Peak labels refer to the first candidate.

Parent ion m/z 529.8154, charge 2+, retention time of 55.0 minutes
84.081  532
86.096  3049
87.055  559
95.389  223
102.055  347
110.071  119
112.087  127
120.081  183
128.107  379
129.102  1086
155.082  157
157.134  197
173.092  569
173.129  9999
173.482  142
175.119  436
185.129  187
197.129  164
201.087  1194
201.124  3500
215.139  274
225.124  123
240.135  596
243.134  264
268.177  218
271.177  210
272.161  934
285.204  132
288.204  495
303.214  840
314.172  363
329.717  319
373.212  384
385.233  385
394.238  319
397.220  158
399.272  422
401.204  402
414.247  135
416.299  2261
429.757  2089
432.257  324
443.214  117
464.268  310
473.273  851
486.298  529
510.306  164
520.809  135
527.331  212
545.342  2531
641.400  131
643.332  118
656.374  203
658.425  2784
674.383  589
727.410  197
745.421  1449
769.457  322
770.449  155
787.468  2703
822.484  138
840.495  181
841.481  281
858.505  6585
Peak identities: 288.204 is y2, 416.299 is y3, 545.342 is y4, 658.425 is y5, 329.717 is y5^2, 787.468 is y6, 394.238 is y6^2, 858.505 is y7, 429.757 is y7^2, 486.298 is y8^2, 201.124 is b2, 272.161 is b3, 401.204 is b4, 643.332 is b6, 464.268 is b8^2, 271.177 is y2-17, 399.272 is y3-17, 527.331 is y4-18, 641.400 is y5-17, 769.457 is y6-18, 770.449 is y6-17, 385.233 is y6-18^2, 840.495 is y7-18, 841.481 is y7-17, 173.129 is a2, 520.809 is parent-18^2, 157.134 is internal LA-28, 173.092 is internal AE-28, 185.129 is internal LA, 201.087 is internal AE, 215.139 is internal EL-28, 225.124 is internal EL-18, 243.134 is internal EL, 285.204 is internal KR, 314.172 is internal LAE, 414.247 is internal EKR, 443.214 is internal AELE, 84.081 is Imm-K-17, 86.096 is Imm-L/I, 102.055 is Imm-E, 112.087 is Imm-R-17
Candidates:
#1 SLAELEKRL (prob. 99%)
Modified residues: none
Precursor error: +2.9 ppm
Intensity explained: 83%
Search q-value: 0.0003
Protein match: Poly(A)-specific ribonuclease PARN (PARN, O95453)
Position in protein: 342-350
Species: Homo sapiens
Observed mass: 1057.616 Da
Order not shown by the fragments: none

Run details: The specimen is from Homo sapiens. HLA-I complexes from SK-N-MC/HLA-A*02:01 cells were immunoprecipitated (bb7.2 then w6/32) and acid-eluted. Peptides were fractionated on monolithic C18 RP-HPLC into pools, then analysed label-free on an Orbitrap Fusion. Sample conditions: run type: fraction series; strain: SK-N-MC expressing HLA-A*02:01; material: cells; health: Ewing sarcoma; treatment: interferon gamma; dose: 100 IU/mL; time: 24 h; extract: HLA class I peptides (bb7.2 immunoprecipitation); fraction: 2. The peptides were not produced by a protease digestion step. Run on Orbitrap Fusion, fragmented with HCD.